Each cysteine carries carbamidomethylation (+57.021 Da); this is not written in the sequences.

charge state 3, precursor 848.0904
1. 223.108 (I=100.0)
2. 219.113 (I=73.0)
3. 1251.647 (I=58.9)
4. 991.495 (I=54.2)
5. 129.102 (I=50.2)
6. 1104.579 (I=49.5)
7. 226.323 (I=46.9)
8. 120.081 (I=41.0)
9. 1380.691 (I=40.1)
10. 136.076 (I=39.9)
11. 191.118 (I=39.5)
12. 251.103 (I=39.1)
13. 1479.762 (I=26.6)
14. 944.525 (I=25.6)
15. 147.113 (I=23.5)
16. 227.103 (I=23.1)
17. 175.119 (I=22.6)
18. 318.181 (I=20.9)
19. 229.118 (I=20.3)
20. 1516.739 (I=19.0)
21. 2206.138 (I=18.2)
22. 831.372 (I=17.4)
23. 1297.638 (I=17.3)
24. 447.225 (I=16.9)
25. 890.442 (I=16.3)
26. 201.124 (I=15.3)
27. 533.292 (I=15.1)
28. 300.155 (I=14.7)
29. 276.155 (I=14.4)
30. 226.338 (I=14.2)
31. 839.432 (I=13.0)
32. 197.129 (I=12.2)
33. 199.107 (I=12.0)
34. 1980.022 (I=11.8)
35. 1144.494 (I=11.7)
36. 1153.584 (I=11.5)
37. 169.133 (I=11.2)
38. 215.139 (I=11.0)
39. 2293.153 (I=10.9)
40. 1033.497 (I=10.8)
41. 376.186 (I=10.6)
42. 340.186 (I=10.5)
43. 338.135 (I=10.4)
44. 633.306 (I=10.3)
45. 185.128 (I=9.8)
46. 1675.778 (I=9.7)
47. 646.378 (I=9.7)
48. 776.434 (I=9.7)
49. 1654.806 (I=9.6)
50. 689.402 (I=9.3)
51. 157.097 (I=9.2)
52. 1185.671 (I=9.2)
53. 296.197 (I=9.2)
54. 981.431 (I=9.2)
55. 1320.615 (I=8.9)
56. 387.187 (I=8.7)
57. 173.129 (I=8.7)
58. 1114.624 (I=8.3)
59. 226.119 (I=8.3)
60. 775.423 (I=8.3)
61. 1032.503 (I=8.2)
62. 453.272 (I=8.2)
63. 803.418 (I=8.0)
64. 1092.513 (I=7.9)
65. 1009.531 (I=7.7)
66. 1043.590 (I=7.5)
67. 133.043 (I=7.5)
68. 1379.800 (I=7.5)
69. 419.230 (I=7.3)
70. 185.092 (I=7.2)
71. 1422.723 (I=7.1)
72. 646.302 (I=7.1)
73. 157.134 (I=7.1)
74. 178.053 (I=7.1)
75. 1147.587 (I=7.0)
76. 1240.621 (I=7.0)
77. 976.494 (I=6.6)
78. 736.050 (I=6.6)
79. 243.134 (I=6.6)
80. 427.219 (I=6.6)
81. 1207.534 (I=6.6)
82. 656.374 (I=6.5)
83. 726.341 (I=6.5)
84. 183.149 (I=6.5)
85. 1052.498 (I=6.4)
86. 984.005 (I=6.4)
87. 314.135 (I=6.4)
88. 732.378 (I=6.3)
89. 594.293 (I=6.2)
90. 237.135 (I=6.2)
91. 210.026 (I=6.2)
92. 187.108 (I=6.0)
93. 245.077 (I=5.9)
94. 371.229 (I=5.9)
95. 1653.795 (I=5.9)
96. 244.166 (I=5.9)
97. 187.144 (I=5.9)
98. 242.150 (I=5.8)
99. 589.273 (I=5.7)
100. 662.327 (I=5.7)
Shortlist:
1. SYSPELIVHPVLDSSDAVEEVEK: 0.98
Theoretical neutral mass: 2541.2486 Da
Share of listed intensity explained: 23%
Measured neutral mass: 2541.249 Da
Ion assignments:
129.102 → y1-H2O
136.076 → imm(Y)
147.113 → y1
223.108 → a2
251.103 → b2
276.155 → y2
338.135 → b3
633.306 → y5
732.378 → y6
803.418 → y7
1092.513 → y10
1207.534 → y11
1320.615 → y12
1516.739 → y14
1653.795 → y15
1654.806 → y15 13C

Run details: The material is from Rattus norvegicus. The study asks how androgen deprivation by orchiectomy changes the visual cortex proteome of male Brown Norway rats. It also tests whether brain-targeted estradiol delivery from DHED prodrug eye drops reverses these changes. The discovery comparison is intact (naive) versus orchiectomized rats, n=5 each; a second set compares orchiectomized rats given DHED or vehicle eye drops for 21 days. The sample: strain: Brown Norway; material: visual cortex. Proteolysis was carried out with trypsin. Note that the instrument was Orbitrap Exploris 480.